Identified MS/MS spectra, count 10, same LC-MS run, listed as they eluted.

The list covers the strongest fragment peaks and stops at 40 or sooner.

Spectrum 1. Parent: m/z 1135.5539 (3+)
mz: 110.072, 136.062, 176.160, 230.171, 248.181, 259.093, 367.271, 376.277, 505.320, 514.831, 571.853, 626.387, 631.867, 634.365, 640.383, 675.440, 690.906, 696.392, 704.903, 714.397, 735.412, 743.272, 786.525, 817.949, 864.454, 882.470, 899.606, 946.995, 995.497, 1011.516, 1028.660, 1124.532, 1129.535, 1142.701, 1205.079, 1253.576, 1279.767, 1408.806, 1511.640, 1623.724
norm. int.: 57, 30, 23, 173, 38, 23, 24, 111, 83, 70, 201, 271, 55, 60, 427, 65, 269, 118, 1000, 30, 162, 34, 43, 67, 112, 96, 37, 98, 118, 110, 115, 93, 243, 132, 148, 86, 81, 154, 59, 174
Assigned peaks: 376.277: y1 | 505.320: y2 | 634.365: y3 | 735.412: y4 | 864.454: y5 | 995.497: y6 | 1124.532: y7 | 1253.576: y8 | 786.525: b3 | 899.606: b4 | 1028.660: b5 | 514.831: b5^2 | 1142.701: b6 | 571.853: b6^2 | 1279.767: b7 | 640.383: b7^2 | 1408.806: b8 | 704.903: b8^2 | 817.949: b10^2 | 882.470: b11^2 | 946.995: b12^2 | 1011.516: b13^2 | 1205.079: b16^2 | 631.867: b7-NH3^2 | 696.392: b8-NH3^2 | 1129.535: parent-NH3^3 | 259.093: internal EE | 743.272: internal PEEEEE | 110.072: Imm-H | 230.171: whole tag
Match: [+229.1629]-K[+229.1629]AQLENHEPEEEEEEEMETEEK[+229.1629] picked at isotope +1, probability 0.99
Share of listed intensity explained: 81% | Organism: Homo sapiens

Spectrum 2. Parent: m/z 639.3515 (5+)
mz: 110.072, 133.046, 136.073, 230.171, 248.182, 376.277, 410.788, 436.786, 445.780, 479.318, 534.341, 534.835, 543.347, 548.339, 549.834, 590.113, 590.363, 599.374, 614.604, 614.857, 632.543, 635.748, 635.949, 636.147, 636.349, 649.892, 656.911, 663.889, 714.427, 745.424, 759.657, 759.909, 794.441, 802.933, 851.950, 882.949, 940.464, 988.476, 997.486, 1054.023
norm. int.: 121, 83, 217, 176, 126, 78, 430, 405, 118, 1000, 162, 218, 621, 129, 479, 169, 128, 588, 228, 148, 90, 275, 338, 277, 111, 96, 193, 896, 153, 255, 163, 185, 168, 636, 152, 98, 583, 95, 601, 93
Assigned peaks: 376.277: y1 | 410.788: y3^2 | 479.318: y4^2 | 543.347: y5^2 | 656.911: y7^2 | 714.427: y8^2 | 794.441: y9^2 | 851.950: y10^2 | 436.786: b4^2 | 549.834: b6^2 | 599.374: b7^2 | 663.889: b8^2 | 745.424: b9^2 | 802.933: b10^2 | 882.949: b11^2 | 940.464: b12^2 | 997.486: b13^2 | 1054.023: b14^2 | 534.341: y5-H2O^2 | 534.835: y5-NH3^2 | 590.363: b7-H2O^2 | 988.476: b13-H2O^2 | 635.748: parent-NH3^5 | 110.072: Imm-H | 230.171: whole tag | 635.949: parent-NH3^5 13C | 636.147: parent-NH3^5 13C2 | 636.349: parent-NH3^5 13C3
Match: [+229.1629]-DIGK[+229.1629]PEVEYDC[+57.0215]DNLQHSK[+229.1629]K[+229.1629] picked at isotope +1, probability 0.99
Share of listed intensity explained: 84% | Organism: Homo sapiens

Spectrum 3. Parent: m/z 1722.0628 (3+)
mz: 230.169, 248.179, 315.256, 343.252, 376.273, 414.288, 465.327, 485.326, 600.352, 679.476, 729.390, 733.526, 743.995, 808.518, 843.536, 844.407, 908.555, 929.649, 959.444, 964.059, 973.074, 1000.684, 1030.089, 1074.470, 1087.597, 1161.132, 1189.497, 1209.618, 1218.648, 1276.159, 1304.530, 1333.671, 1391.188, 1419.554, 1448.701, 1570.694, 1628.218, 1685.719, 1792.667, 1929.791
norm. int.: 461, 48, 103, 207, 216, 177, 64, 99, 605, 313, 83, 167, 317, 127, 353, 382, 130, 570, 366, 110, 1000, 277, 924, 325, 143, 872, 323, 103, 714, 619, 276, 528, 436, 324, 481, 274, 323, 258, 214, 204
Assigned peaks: 376.273: y1 | 733.526: y2 | 929.649: y4 | 465.327: y4^2 | 1000.684: y5 | 679.476: y6^2 | 743.995: y7^2 | 808.518: y8^2 | 908.555: y10^2 | 973.074: y11^2 | 343.252: b1 | 414.288: b2 | 485.326: b3 | 600.352: b4 | 729.390: b5 | 959.444: b7 | 1074.470: b8 | 1189.497: b9 | 1304.530: b10 | 1419.554: b11 | 1792.667: b14 | 315.256: a1 | 230.169: whole tag
Match: [+229.1629]-LAADEDDDDDDEEDDDEDDDDDDFDDEEAEEK[+229.1629]APVK[+229.1629]K[+229.1629] picked at isotope +1, probability 0.99
Share of listed intensity explained: 50% | Organism: Homo sapiens

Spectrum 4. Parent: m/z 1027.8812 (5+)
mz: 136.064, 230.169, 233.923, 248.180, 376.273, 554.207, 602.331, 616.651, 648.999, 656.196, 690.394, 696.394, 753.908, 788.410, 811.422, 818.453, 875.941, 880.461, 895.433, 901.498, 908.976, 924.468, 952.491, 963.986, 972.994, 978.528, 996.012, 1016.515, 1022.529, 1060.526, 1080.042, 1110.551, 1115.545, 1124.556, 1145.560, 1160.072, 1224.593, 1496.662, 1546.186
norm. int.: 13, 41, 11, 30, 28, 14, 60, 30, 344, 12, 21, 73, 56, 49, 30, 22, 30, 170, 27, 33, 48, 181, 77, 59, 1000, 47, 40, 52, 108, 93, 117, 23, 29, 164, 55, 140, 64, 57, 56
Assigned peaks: 376.273: y1 | 690.394: y4 | 818.453: y6 | 696.394: y9^2 | 753.908: y10^2 | 811.422: y11^2 | 875.941: y12^2 | 924.468: y13^2 | 616.651: y13^3 | 972.994: y14^2 | 648.999: y14^3 | 1022.529: y15^2 | 1080.042: y16^2 | 602.331: b4 | 788.410: b5 | 901.498: b6 | 1016.515: b7 | 1145.560: b8 | 880.461: b11^2 | 908.976: b12^2 | 952.491: b13^2 | 996.012: b14^2 | 1060.526: b15^2 | 1124.556: b16^2 | 1160.072: b17^2 | 1224.593: b18^2 | 963.986: y14-H2O^2 | 1115.545: b16-H2O^2 | 1496.662: b23-H3PO4^2 | 554.207: internal PPEDD | 230.169: whole tag
Match: [+229.1629]-AVSDWIDEQEK[+229.1629]GSSEQAES[+79.9663]DNMDVPPEDDSK[+229.1629]EGAGEQK[+229.1629] picked at isotope +2, probability 0.90 or [+229.1629]-AVSDWIDEQEK[+229.1629]GSSEQAES[+79.9663]DN[+0.9840]MDVPPEDDSK[+229.1629]EGAGEQK[+229.1629] picked at isotope +1, probability 0.10
The extra dalton could be deamidation or an isotope peak.
Share of listed intensity explained: 94% | Organism: Homo sapiens

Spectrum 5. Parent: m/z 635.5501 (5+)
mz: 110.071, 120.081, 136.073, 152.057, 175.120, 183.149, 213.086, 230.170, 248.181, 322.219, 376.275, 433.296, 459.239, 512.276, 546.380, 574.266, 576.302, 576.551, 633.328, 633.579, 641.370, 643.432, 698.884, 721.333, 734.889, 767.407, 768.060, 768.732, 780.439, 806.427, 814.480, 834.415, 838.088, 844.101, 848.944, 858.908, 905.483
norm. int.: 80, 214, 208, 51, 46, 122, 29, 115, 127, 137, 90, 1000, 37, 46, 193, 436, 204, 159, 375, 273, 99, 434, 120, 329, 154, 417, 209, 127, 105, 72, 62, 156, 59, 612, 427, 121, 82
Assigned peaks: 376.275: y1 | 433.296: y2 | 546.380: y3 | 643.432: y4 | 322.219: y4^2 | 780.439: y16^3 | 459.239: b2 | 574.266: b3 | 721.333: b4 | 834.415: b5 | 858.908: b12^2 | 768.060: b15^3 | 844.101: b17^3 | 806.427: a5 | 213.086: internal PD | 110.071: Imm-H | 120.081: Imm-F | 230.170: whole tag
Match: [+229.1629]-DNDFIYHDRVPDLK[+229.1629]DLDPIGK[+229.1629] picked at isotope +1, probability 0.99
Share of listed intensity explained: 58% | Organism: Homo sapiens

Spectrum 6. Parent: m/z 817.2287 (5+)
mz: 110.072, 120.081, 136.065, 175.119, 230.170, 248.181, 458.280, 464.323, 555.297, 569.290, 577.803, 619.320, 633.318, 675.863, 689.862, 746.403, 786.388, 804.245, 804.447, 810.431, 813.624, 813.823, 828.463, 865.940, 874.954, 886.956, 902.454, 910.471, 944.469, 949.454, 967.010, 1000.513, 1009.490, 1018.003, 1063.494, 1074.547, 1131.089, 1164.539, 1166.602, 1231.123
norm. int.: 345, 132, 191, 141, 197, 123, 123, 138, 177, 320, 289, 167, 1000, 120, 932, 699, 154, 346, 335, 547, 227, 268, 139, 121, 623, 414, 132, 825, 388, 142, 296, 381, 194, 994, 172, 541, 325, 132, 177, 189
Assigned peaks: 175.119: y1 | 786.388: y6 | 949.454: y7 | 1063.494: y8 | 1164.539: y9 | 886.956: y12^2 | 944.469: y13^2 | 1018.003: y14^2 | 1074.547: y15^2 | 1131.089: y16^2 | 1166.602: y17^2 | 1231.123: y18^2 | 458.280: b2 | 828.463: b5 | 1000.513: b7 | 569.290: b8^2 | 633.318: b9^2 | 689.862: b10^2 | 746.403: b11^2 | 810.431: b12^2 | 874.954: b13^2 | 910.471: b14^2 | 967.010: b15^2 | 1009.490: y14-NH3^2 | 865.940: b13-H2O^2 | 110.072: Imm-H | 120.081: Imm-F | 230.170: whole tag
Match: [+229.1629]-IDQLEGDHQLIQEALIFDNK[+229.1629]HTNYTMEHIR picked at isotope +2, probability 0.99
Share of listed intensity explained: 81% | Organism: Homo sapiens

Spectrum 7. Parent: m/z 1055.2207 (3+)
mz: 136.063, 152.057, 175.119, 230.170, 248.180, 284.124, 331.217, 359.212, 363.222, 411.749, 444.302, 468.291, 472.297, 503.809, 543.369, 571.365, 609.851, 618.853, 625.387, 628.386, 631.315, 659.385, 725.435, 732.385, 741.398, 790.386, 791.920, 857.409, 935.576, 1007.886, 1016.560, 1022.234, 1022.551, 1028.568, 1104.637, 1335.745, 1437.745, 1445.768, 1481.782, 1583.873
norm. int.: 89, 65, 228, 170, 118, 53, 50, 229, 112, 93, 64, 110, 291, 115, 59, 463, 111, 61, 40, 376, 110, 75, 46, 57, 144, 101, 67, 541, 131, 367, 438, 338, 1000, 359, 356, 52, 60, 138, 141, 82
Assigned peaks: 175.119: y1 | 631.315: y5 | 857.409: y7 | 790.386: y11^2 | 359.212: b1 | 472.297: b2 | 571.365: b3 | 628.386: b4 | 725.435: b5 | 935.576: b7 | 1583.873: b13 | 1481.782: y11-H3PO4 | 741.398: y11-H3PO4^2 | 791.920: y12-H3PO4^2 | 1104.637: b17-H3PO4^2 | 331.217: a1 | 444.302: a2 | 543.369: a3 | 1022.234: parent-H3PO4^3 | 230.170: whole tag
Match: [+229.1629]-ELVGPPLAETVFTPK[+229.1629]TS[+79.9663]PENVQDR picked at isotope +1, probability 0.85 or [+229.1629]-ELVGPPLAETVFTPK[+229.1629]T[+79.9663]SPENVQDR picked at isotope +1, probability 0.05
Same sequence; the site is what is uncertain.
Share of listed intensity explained: 53% | Organism: Homo sapiens

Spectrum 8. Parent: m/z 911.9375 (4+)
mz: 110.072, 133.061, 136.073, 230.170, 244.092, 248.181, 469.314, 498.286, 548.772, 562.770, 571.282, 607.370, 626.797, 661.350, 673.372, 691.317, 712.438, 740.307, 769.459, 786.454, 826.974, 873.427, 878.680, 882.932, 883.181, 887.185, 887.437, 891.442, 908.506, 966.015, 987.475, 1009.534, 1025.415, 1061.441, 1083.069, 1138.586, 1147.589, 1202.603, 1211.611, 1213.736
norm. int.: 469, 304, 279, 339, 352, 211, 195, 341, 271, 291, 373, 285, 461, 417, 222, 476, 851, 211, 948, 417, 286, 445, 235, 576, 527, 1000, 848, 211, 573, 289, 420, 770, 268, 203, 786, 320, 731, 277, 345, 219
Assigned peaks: 469.314: y4^2 | 1213.736: y6 | 607.370: y6^2 | 712.438: y8^2 | 769.459: y9^2 | 826.974: y10^2 | 908.506: y11^2 | 966.015: y12^2 | 1009.534: y13^2 | 1083.069: y14^2 | 1147.589: y15^2 | 1211.611: y16^2 | 740.307: b10^2 | 1138.586: y15-H2O^2 | 1202.603: y16-H2O^2 | 498.286: b3-H3PO4 | 661.350: b4-H3PO4 | 873.427: b6-H3PO4 | 987.475: b7-H3PO4 | 562.770: b8-H3PO4^2 | 626.797: b9-H3PO4^2 | 691.317: b10-H3PO4^2 | 887.185: parent-H3PO4^4 | 110.072: Imm-H | 230.170: whole tag | 887.437: parent-H3PO4^4 13C
Match: [+229.1629]-AQS[+79.9663]YPDNHQEFSDYDNPIFEK[+229.1629]FGK[+229.1629] picked at isotope +1, probability 0.99
Share of listed intensity explained: 74% | Organism: Homo sapiens

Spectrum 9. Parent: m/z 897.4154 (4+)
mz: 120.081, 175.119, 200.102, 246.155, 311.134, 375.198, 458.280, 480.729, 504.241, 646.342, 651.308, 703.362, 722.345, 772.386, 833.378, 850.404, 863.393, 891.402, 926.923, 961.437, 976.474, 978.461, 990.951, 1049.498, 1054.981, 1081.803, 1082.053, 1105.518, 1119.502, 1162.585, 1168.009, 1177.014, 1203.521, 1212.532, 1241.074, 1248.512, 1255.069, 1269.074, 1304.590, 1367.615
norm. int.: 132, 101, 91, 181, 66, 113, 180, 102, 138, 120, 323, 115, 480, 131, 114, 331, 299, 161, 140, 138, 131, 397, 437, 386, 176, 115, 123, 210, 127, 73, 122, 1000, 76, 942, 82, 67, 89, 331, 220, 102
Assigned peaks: 175.119: y1 | 246.155: y2 | 375.198: y3 | 504.241: y4 | 651.308: y5 | 722.345: y6 | 850.404: y7 | 978.461: y8 | 1049.498: y9 | 1162.585: y10 | 1241.074: y21^2 | 1081.803: y28^3 | 458.280: b2 | 646.342: b4 | 703.362: b5 | 863.393: b6 | 976.474: b7 | 1105.518: b8 | 1367.615: b10 | 891.402: b13^2 | 926.923: b14^2 | 990.951: b15^2 | 1054.981: b16^2 | 1119.502: b17^2 | 1177.014: b18^2 | 1212.532: b19^2 | 1269.074: b20^2 | 1304.590: b21^2 | 833.378: y7-NH3 | 961.437: y8-NH3 | 480.729: y8-H2O^2 | 1168.009: b18-H2O^2 | 1203.521: b19-H2O^2 | 200.102: internal AQ | 120.081: Imm-F
Match: [+229.1629]-LDGMGC[+57.0215]LEFDEERAQQEDALAQQAFEEAR picked at isotope +1, probability 0.99
Share of listed intensity explained: 94% | Organism: Homo sapiens

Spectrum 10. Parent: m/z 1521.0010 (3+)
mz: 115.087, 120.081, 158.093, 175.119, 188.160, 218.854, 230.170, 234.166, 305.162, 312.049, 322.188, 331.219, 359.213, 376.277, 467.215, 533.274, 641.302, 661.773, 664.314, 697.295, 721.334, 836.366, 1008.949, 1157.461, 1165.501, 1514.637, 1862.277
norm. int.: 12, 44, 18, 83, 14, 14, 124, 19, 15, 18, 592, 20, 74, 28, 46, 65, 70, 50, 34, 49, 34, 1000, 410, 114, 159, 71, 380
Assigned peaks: 175.119: y1 | 322.188: y2 | 641.302: y5 | 1157.461: y9 | 1008.949: y14^2 | 1165.501: y17^2 | 359.213: b1 | 533.274: b3 | 664.314: b4 | 721.334: b5 | 836.366: b6 | 158.093: y1-NH3 | 305.162: y2-NH3 | 331.219: a1 | 120.081: Imm-F | 230.170: whole tag
Match: [+229.1629]-ESSMGDPMEEALALC[+57.0215]SGSFPTDK[+229.1629]EEEDEEEEFGDFR picked at isotope +3, probability 0.90
Share of listed intensity explained: 80% | Organism: Homo sapiens

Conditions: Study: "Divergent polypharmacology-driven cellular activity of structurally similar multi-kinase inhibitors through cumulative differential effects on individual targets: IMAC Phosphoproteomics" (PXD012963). Derived from Homo sapiens. Sample details: strain: NCI-H1155; material: cells; health: lung cancer cell line; dose: 1 µM; time: 3 h; extract: IMAC phosphopeptide enrichment; tmt channels: DMSO vehicle, foretinib, cabozantinib (duplicates each). Enzyme used for proteolysis: trypsin. The measurements were made on Q Exactive.